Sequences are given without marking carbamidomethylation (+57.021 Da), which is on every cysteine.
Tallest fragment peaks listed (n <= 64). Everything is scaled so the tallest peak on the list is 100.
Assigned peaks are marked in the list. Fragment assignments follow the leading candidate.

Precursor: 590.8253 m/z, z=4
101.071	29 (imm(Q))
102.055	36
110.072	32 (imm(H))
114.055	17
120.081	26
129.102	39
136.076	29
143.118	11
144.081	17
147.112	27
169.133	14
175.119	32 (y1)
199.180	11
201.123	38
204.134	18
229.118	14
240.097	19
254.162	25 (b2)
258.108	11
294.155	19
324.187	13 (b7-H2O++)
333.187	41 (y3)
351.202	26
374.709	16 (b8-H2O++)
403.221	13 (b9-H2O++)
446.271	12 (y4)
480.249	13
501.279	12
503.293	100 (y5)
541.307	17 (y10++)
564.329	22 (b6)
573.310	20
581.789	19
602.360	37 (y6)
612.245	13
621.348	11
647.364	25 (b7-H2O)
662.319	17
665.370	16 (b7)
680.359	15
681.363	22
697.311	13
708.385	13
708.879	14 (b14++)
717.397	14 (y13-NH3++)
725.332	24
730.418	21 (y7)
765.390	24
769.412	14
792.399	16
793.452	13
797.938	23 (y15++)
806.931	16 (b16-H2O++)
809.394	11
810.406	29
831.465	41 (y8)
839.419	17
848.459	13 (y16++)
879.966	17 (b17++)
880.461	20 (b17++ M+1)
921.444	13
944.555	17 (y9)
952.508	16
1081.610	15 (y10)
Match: PRPVGGTTGSQIQHLTQVGIASR 0.99
PTMs: none
Formula: C100H170N34O32
Precursor mass error: +0.0 ppm
Matched intensity: 47%
Backbone bonds with an ion: 13 of 22
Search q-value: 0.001
Precursor neutral mass: 2359.272 Da

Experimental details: Origin (species): Mus musculus. Experimental condition: genotype: wild type; material: forebrain; extract: integral membrane fraction (carbonate-extracted); time: adult. Digest: trypsin.